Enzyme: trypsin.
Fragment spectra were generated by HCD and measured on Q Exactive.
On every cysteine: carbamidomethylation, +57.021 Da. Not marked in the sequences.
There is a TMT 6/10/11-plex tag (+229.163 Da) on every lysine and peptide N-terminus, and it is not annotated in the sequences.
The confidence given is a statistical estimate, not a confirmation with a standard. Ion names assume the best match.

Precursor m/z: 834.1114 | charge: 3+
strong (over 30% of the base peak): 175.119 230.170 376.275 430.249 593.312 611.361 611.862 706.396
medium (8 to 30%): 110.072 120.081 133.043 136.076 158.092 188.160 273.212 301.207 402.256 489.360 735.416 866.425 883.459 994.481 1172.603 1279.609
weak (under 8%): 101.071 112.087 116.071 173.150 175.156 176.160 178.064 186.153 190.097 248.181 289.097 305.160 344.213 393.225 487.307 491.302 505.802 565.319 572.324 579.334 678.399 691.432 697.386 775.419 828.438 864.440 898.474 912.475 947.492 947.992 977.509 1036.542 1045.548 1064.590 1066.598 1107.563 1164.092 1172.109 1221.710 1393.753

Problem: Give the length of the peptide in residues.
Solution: Length: 18 residues.

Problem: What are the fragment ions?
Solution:
tag ion	230.170
b(2)	430.249
y(9)++ iso1	611.862
y(9)++	611.361
b(3)	593.312
y(1)	175.119
b(4)	706.396
imm. F	120.081
b(1)	301.207
y(7)	735.416
a(1)	273.212
b(6)	994.481
imm. Y	136.076
b(5)	866.425
a(2)	402.256
b(11)++	883.459
b(9)	1279.609
y(1)-NH3	158.092
imm. C(cam)	133.043
b(13)++ iso1	947.992
y(11)	1393.753
y(11)++	697.386
a(3)	565.319
int. CQ	289.097
y(2)-NH3	305.160
y(3)	393.225
b(13)++	947.492
y(8)	864.440
y(9)	1221.710
b(7)	1107.563
imm. R-NH3	112.087
y(6)	678.399
parent-NH3+++	828.438
int. KE	487.307
b(15)-H2O++	1045.548
imm. Q	101.071

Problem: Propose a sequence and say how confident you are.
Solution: AEYLCQIGDKEGALTAFR [99%]